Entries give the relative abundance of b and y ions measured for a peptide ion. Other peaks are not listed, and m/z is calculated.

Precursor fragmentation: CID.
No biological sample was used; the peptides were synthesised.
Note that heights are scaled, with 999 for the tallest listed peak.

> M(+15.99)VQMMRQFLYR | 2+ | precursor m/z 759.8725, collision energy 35
247.111 69 b2
338.182 447 y2
375.170 252 b3
397.180 85 b6^2
441.751 59 y6^2
451.266 340 y3
461.209 88 b7^2
506.210 118 b4
507.271 167 y7^2
534.743 164 b8^2
591.285 137 b9^2
598.335 535 y4
636.821 346 y9^2
637.251 346 b5
686.355 384 y10^2
726.393 839 y5
793.352 253 b6
882.494 38 y6
921.410 224 b7
1013.535 53 y7
1068.479 317 b8
1144.575 38 y8
1181.563 631 b9
1272.634 42 y9
1344.626 999 b10
1371.702 22 y10

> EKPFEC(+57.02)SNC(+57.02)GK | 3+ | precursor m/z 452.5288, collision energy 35
147.113 46 y1
178.102 14 b3^2
204.134 60 y2
239.608 26 y4^2
258.145 47 b2
283.124 94 y5^2
316.158 158 b5^2
355.198 87 b3
363.139 583 y6^2
364.165 277 y3
396.173 91 b6^2
427.660 348 y7^2
439.689 124 b7^2
478.208 329 y4
501.194 52 y8^2
502.266 67 b4
549.721 622 y9^2
565.240 780 y5
605.237 78 b10^2
613.768 999 y10^2
631.309 70 b5
725.271 199 y6
791.339 4 b6
878.371 3 b7
992.414 7 b8

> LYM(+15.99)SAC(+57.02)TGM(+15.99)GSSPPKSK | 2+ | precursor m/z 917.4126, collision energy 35
277.155 10 b2
362.240 21 y3
394.219 10 y8^2
424.190 45 b3
459.293 110 y4
511.222 49 b4
556.345 999 y5
582.259 84 b5
626.787 11 y12^2
643.377 256 y6
662.305 62 y13^2
705.821 107 y14^2
730.409 69 y7
742.290 169 b6
779.339 346 y15^2
787.431 274 y8
843.338 131 b7
844.360 225 b16^2
860.871 80 y16^2
900.359 217 b8
934.466 85 y9
991.488 275 y10
1047.394 71 b9
1092.535 327 y11
1104.416 30 b10
1191.448 69 b11
1252.566 606 y12
1278.480 311 b12
1323.603 220 y13
1375.533 53 b13
1410.635 280 y14
1472.585 14 b14
1557.671 17 y15
1600.680 98 b15
1687.712 22 b16

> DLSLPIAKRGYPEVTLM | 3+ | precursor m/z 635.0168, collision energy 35
229.118 23 b2
263.142 53 y2
316.150 7 b3
364.190 15 y3
429.234 8 b4
463.258 4 y4
526.287 7 b5
526.317 7 b10^2
533.273 7 y9^2
592.301 14 y5
597.321 15 y10^2
607.848 69 b11^2
639.371 4 b6
656.375 16 b12^2
689.354 11 y6
689.382 11 y12^2
710.408 28 b7
720.896 14 b13^2
737.908 103 y13^2
770.430 199 b14^2
794.450 39 y14^2
820.954 630 b15^2
837.966 398 y15^2
838.503 398 b8
852.417 3 y7
877.496 999 b16^2
894.508 4 y16^2
909.439 5 y8
994.604 1 b9
1051.626 1 b10
1065.540 1 y9
1214.689 1 b11
1264.672 1 y11
1311.742 1 b12
1377.756 1 y12
1539.853 1 b14

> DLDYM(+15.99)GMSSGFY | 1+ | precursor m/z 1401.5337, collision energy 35
473.203 6 y4
507.209 5 b4
560.235 13 y5
654.244 18 b5
691.276 9 y6
711.265 28 b6
748.297 43 y7
842.306 256 b7
895.332 126 y8
929.338 137 b8
1016.370 153 b9
1058.396 113 y9
1073.391 129 b10
1173.423 69 y10
1220.460 999 b11
1286.507 8 y11

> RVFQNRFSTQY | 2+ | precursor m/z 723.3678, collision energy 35
256.177 38 b2
310.140 181 y2
323.177 17 b5^2
401.198 160 y6^2
401.228 160 b6^2
403.245 76 b3
411.187 118 y3
458.220 10 y7^2
474.762 64 b7^2
498.219 38 y4
518.278 108 b8^2
522.249 22 y8^2
531.304 170 b4
568.802 85 b9^2
632.831 999 b10^2
645.288 166 y5
645.317 166 y10^2
645.347 166 b5
801.389 94 y6
801.448 94 b6
915.432 57 y7
948.516 2 b7
1035.548 23 b8
1043.490 48 y8
1136.596 14 b9
1190.559 175 y9
1264.655 9 b10
1289.627 134 y10

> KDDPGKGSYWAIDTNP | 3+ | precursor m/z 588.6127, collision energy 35
180.082 1 b3^2
230.114 6 y2
244.129 7 b2
257.119 4 b5^2
321.166 3 b6^2
331.161 11 y3
359.156 37 b3
393.193 5 b8^2
446.188 15 y4
456.209 19 b4
474.725 27 b9^2
513.230 80 b5
559.272 21 y5
603.283 35 b11^2
626.304 5 y11^2
630.309 9 y6
641.325 8 b6
654.815 9 y12^2
659.825 56 b12^2
703.341 23 y13^2
717.338 35 b13^2
760.854 26 y14^2
767.862 97 b14^2
785.379 11 b8
816.389 165 y7
818.368 41 y15^2
824.884 999 b15^2
948.442 11 b9
979.452 2 y8
1066.484 1 y9
1134.521 1 b10
1205.559 1 b11
1308.622 1 y12
1318.643 1 b12
1405.675 1 y13
1520.702 1 y14

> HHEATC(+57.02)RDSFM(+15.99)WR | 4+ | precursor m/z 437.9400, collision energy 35
138.066 17 b2^2
159.073 13 b4^3
175.119 56 y1
181.103 16 y2^2
192.756 2 b5^3
202.587 79 b3^2
238.106 280 b4^2
246.099 30 b6^3
254.620 53 y3^2
275.125 207 b2
288.630 79 b5^2
298.133 39 b7^3
328.155 24 y4^2
336.475 63 b8^3
361.198 500 y2
365.486 109 b9^3
368.645 20 b6^2
391.836 29 y8^3
404.168 152 b3
414.509 314 b10^3
425.518 87 y9^3
429.184 999 y6^2
446.696 25 b7^2
449.197 5 y10^3
463.521 88 b11^3
475.205 124 b4
492.212 19 y11^3
504.209 49 b8^2
507.235 105 y7^2
508.234 389 y3
537.898 12 y12^3
547.725 286 b9^2
576.253 31 b5
587.250 269 y8^2
621.259 453 b10^2
637.774 659 y9^2
655.302 30 y4
673.292 79 y10^2
694.777 68 b11^2
737.814 13 y11^2
742.334 25 y5
857.361 6 y6
892.384 1 b7

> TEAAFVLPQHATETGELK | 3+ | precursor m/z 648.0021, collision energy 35
195.123 1 y3^2
231.098 96 b2
260.197 5 y2
274.158 1 y5^2
302.135 72 b3
338.679 1 y6^2
373.172 62 b4
389.203 6 y7^2
389.239 6 y3
446.261 3 y4
493.251 9 y9^2
520.240 56 b5
547.309 9 y5
547.785 2 b10^2
557.280 7 y10^2
583.304 7 b11^2
605.807 437 y11^2
619.309 57 b6
633.828 2 b12^2
662.349 195 y12^2
676.351 6 y6
698.349 2 b13^2
711.883 403 y13^2
732.393 78 b7
748.873 1 b14^2
777.383 8 b15^2
777.399 8 y7
785.417 511 y14^2
820.936 277 y15^2
841.905 8 b16^2
848.436 9 y8
856.454 999 y16^2
920.976 14 y17^2
957.504 1 b9
985.495 7 y9
1094.563 1 b10
1113.553 2 y10
1165.600 2 b11
1210.606 14 y11
1266.648 1 b12